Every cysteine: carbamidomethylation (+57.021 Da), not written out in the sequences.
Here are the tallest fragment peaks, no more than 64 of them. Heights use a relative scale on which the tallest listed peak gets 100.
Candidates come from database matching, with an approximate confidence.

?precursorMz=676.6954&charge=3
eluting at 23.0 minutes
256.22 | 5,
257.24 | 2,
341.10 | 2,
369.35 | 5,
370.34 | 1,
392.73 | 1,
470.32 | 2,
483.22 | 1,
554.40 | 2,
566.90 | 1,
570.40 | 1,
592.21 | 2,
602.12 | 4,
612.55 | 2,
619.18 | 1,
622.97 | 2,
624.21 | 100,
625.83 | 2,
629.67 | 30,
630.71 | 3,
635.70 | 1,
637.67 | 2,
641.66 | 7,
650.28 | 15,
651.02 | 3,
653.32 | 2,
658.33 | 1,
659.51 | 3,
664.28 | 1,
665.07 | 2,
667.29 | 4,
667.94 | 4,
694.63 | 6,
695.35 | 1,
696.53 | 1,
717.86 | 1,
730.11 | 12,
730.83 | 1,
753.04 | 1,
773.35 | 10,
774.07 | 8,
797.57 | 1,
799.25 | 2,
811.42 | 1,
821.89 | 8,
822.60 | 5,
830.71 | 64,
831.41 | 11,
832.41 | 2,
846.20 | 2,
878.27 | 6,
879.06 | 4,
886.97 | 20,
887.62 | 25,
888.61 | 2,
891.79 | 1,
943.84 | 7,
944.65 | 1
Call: AAILNSANAAAANTTAKPETK
Certainty: 90%
Molecular formula: C85H146N26O31 | Share of listed intensity explained: 41% | Bond coverage: 7 of 20 | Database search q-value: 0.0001 | Protein: Cell division protein FtsZ (ftsZ, A0AAC9QXG7) | Location: 326-346 | Protein's organism: Eubacterium limosum | Order not shown by the fragments: N8-A9, A10-K21
Peak identities: [(602.12, "y12(2+)"), (694.63, "y14(2+)"), (730.11, "y15(2+)"), (773.35, "y16(2+)"), (830.71, "y17(2+)"), (886.97, "y18(2+)"), (943.84, "y19(2+)"), (629.67, "y19(3+)"), (256.22, "b3"), (369.35, "b4"), (641.66, "b7"), (370.34, "b4+i")]

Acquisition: Taxon: Eubacterium limosum. Conditions of this sample: strain: ATCC 8486; genome: CP019962.1; material: cells; treatment: gamma-butyrobetaine as growth substrate; dose: 50 mM; medium: defined anaerobic low salt medium. The proteins underwent trypsin digestion. Source instrument: Orbitrap Fusion. The fragment scans are low resolution (about ±0.5 m/z).